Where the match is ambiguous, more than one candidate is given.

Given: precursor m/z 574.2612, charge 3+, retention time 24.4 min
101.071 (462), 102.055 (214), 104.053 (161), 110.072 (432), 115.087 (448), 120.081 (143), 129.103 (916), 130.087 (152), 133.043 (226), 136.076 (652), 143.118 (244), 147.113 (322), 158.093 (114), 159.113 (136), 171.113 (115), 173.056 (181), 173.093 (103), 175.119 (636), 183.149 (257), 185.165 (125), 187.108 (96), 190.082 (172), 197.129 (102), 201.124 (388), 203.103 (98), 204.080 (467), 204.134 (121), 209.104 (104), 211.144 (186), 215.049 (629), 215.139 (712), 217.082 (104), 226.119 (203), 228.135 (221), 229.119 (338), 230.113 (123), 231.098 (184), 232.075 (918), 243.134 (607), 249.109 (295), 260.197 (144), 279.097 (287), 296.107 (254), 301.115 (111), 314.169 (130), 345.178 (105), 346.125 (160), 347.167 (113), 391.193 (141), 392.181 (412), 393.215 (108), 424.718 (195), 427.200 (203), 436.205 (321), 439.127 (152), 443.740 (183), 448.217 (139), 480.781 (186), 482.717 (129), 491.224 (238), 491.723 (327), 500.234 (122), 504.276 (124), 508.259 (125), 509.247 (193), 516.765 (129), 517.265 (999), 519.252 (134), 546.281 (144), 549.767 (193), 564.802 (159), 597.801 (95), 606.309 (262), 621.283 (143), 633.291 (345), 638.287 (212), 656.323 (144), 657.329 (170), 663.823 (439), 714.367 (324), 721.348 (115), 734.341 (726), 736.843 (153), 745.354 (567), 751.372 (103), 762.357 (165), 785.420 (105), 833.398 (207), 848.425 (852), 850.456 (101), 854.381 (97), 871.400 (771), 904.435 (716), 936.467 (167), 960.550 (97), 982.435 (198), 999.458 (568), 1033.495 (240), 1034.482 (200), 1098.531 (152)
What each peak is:
175.119,y1
347.167,y3
448.217,y4
519.252,y5
633.291,y6
734.341,y7
871.400,y8
436.205,y8++
999.458,y9
500.234,y9++
1098.531,y10
549.767,y10++
606.309,y11++
663.823,y12++
745.354,y13++
232.075,b2
158.093,y1-NH3
854.381,y8-NH3
427.200,y8-H2O++
982.435,y9-NH3
491.224,y9-H2O++
491.723,y9-NH3++
597.801,y11-NH3++
736.843,y13-NH3++
204.080,a2
230.113,internal ATG
392.181,internal YDL
439.127,internal C(+57.02)YD
101.071,Q immonium
110.072,H immonium
133.043,C(cam) immonium
136.076,Y immonium
Peptide: AC(+57.02)YDLVQHTNATGDR
Confidence: 99%
Lower-ranked matches: none
Calculated mass: 1719.7635 Da; Mass error: -1.0 ppm; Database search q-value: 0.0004; Measured neutral mass: 1719.762 Da
Another precursor seems to contribute: DGQPLEYGGGR/2 at m/z 574.77, with b2 173.056, b3 301.115, y5 509.247, y6 638.287, y7 751.372, y8 848.425

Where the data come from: The sample was prepared from Actinia fragacea. Sample conditions: extract: SDT buffer protein extract, trypsin digest. The enzyme used for digestion was trypsin. MS/MS on Q Exactive HF, fragmentation by HCD.